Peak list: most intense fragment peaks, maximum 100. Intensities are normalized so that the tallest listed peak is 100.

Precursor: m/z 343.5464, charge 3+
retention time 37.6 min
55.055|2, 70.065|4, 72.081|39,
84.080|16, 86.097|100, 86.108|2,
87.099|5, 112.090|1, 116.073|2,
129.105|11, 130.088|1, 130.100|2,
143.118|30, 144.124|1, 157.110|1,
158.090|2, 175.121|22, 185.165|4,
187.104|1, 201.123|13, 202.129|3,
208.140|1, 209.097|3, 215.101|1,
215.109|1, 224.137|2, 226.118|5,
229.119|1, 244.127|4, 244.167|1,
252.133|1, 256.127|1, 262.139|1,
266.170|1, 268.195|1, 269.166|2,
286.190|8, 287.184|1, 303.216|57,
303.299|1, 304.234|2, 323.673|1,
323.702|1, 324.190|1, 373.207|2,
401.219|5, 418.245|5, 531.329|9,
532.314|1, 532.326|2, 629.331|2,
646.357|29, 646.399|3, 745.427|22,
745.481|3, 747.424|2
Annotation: y1 at 175.121, y2 at 303.216, y3 at 418.245, y4 at 531.329, y4(2+) at 266.170, y5 at 646.357, y6 at 745.427, y1-18 at 157.110, y2-17 at 286.190, y3-17 at 401.219, y5-17 at 629.331, a2 at 143.118, DL internal at 229.119, immonium V at 72.081, immonium K-17 at 84.080, immonium L/I at 86.097, immonium L/I 13C at 87.099
Candidate sequences:
1) LGLVDLDKR (confidence 0.99)
Mods: none
Molecular formula: C45H81N13O14
Theoretical neutral mass: 1027.6026 Da
Precursor error: +14.3 ppm
Bonds covered: 6 of 8
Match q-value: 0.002
From protein: Large ribosomal subunit protein bL32 (rpmF, A0R3I9)
Location: 49-57
Observed mass: 1027.617 Da

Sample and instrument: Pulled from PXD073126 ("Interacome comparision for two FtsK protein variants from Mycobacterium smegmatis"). The sample was obtained from Mycolicibacterium smegmatis MKD8. Conditions of this sample: material: cell lysate; genotype: N-terminally truncated FtsK-HaloTag (sFtsK-HT); time: exponential phase (OD600 about 0.8); extract: HaloTag affinity pull-down, on-bead tryptic digest. Cleaved with trypsin. Run on Synapt XS.